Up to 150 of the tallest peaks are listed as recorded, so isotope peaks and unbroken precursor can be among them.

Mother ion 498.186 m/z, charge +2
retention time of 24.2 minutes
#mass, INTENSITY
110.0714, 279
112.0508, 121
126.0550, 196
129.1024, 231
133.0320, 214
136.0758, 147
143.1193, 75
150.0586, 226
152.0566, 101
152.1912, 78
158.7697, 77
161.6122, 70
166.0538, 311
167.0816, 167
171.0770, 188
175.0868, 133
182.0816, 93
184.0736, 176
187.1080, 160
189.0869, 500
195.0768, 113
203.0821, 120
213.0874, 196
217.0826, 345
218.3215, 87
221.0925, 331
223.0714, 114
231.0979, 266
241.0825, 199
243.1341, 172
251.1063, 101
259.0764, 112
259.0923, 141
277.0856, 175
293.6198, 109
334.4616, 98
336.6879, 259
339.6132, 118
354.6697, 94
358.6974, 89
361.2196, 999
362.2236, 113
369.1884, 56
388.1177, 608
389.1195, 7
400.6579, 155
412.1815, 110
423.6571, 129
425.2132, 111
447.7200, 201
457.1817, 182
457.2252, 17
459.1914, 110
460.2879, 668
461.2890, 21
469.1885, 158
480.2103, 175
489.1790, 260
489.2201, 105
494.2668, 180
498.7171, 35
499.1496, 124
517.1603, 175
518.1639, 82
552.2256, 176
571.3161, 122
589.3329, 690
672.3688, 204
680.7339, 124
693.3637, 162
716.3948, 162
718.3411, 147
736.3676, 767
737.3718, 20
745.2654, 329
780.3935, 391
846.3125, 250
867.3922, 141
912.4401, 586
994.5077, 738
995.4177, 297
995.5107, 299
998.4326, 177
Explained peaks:
150.0586: y1+
251.1063: y2+
469.1885: b4+
745.2654: b6+
846.3125: b7+
423.6571: b7++
552.2256: b5-CH4SO+
489.1790: prec-H2O++
110.0714: imm(H)
Matches:
1. MEHAM(ox)ETM | uncertain, 55%
2. M(ox)EHAMETM | outside chance, 25%
Same sequence; the site is what is uncertain.
Measured neutral mass: 994.357 Da
Another precursor seems to contribute: SESAQSKM(ox)L (2+, m/z 498.74): b2+ 217.0826, y4+ 494.2668, y6+ 693.3637, b7+ 718.3411, y7+ 780.3935

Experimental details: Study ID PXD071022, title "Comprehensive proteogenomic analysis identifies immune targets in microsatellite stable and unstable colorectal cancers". Organism(s): Homo sapiens. Recorded for this sample: material: primary tumor tissue (large intestine); clinical group: colorectal adenocarcinoma; extract: HLA class I peptides (W6/32 immunoprecipitation). There was no protease digestion in this experiment. Instrument used: Orbitrap Ascend.